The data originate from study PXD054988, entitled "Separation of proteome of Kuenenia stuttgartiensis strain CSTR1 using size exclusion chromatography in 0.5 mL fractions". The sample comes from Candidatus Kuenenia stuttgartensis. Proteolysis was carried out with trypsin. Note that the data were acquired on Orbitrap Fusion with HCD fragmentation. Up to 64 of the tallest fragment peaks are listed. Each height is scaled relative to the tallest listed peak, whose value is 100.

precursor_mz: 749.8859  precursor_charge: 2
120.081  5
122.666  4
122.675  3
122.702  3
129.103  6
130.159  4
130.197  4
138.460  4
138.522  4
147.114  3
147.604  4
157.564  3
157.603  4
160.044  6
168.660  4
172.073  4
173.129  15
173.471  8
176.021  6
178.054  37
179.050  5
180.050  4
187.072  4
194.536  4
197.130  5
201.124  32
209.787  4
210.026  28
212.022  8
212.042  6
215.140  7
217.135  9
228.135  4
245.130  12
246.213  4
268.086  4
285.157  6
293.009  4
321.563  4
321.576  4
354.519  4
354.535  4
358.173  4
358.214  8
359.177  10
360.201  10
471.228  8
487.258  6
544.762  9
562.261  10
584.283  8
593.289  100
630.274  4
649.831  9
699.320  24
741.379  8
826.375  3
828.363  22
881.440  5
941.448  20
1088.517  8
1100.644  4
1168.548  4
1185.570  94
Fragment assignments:
* 360.201 = y3
* 562.261 = y5
* 699.320 = y6
* 828.363 = y7
* 941.448 = y8
* 471.228 = y8^2
* 1088.517 = y9
* 544.762 = y9^2
* 1185.570 = y10
* 593.289 = y10^2
* 649.831 = y11^2
* 201.124 = b2
* 1168.548 = y10-NH3
* 584.283 = y10-H2O^2
* 173.129 = a2
* 741.379 = p-NH3^2
* 187.072 = DA internal
* 217.135 = PF-CO internal
* 245.130 = PF internal
* 358.214 = IPF internal
* 487.258 = PFLE internal
* 120.081 = F immonium
Proposed peptides:
- SLIPFLEHSDANR 0.99
Mods: none
Chemical formula: C66H103N19O21
Calculated mass: 1497.7576 Da
Error: -0.2 ppm
Intensity explained: 63%
From protein: DNA-directed RNA polymerase subunit beta (rpoB, Q1Q128)
Organism: Kuenenia stuttgartiensis
Measured neutral mass: 1497.757 Da
Peptide ends: one end was not made by the enzyme
Order taken from the database: S1-L2, S9-D10, A11-R13